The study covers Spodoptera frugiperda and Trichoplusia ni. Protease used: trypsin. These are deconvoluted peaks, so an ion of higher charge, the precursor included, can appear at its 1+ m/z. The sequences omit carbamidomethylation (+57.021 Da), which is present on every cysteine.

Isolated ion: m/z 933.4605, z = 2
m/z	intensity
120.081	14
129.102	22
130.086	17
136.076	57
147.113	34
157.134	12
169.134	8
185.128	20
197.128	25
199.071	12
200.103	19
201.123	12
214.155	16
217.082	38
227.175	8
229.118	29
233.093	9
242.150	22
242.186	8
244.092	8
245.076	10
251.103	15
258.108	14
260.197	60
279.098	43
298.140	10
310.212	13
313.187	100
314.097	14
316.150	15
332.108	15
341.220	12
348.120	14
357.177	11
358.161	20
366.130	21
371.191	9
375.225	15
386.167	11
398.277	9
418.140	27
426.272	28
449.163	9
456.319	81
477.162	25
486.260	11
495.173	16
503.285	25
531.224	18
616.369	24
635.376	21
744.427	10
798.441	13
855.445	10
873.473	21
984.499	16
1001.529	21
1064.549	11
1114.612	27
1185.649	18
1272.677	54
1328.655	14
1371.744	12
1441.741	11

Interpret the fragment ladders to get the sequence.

Charge 2+ and m/z 933.4605 put the neutral mass of the precursor at 1864.906 Da.

Start at 19.018 (water plus a proton) and follow the y series from the C-terminus:
y1 147.113: +128.095 = K
y2 260.197: +113.084 = L/I
y3 375.225: +115.028 = D
y4 503.285: +128.060 = Q
y5 616.369: +113.084 = L/I
y6 744.427: +128.058 = Q
y7 873.473: +129.046 = E
y8 1001.529: +128.056 = Q
y9 1114.612: +113.083 = L/I
y10 1185.649: +71.037 = A
y11 1272.677: +87.028 = S
y12 1371.744: +99.067 = V
From the last y ion up to MH+: 494.17 = a stretch of undetermined residues

Start at 1.007 (a proton) and follow the b series from the N-terminus:
b2 279.098: +278.091 = a mass that would fit D + Y, or F + M, or M + M(+15.99)
b3 366.130: +87.032 = S
b4 495.173: +129.043 = E

Together the steps give {278.091}SEVSALQEQLQDLK, with each open stretch written as its mass. L stands for leucine or isoleucine, which have the same mass.

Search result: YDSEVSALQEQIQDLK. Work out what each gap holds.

278.091 Da is YD, whose residues add up to 278.090.
Peptide mass: 1864.905 Da (calculated).

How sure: 99%
Annotation: 313.187: internal ALQ, 260.197: y2, 136.076: Y immonium, 1272.677: y11, 279.098: b2, 217.082: internal SE, 147.113: y1, 229.118: internal EV, 1114.612: y9, 503.285: y4, 477.162: b4-H2O, 616.369: y5, 242.150: internal LQ, 129.102: y1-H2O, 366.130: b3, 873.473: y7, 1001.529: y8, 185.128: internal AL, 1185.649: y10, 130.086: y1-NH3, 984.499: y8-NH3, 214.155: internal LQ-CO, 495.173: b4, 332.108: internal DSE, 316.150: internal SEV, 251.103: a2, 375.225: y3, 348.120: b3-H2O, 258.108: internal QE, 314.097: internal DSE-H2O, 199.071: internal SE-H2O, 201.123: internal EV-CO, 157.134: internal AL-CO, 1371.744: y12, 486.260: y4-NH3, 357.177: internal IQD, 386.167: internal QEQ, 298.140: internal SEV-H2O, 744.427: y6, 371.191: internal LQE, 242.186: y2-H2O, 244.092: internal QD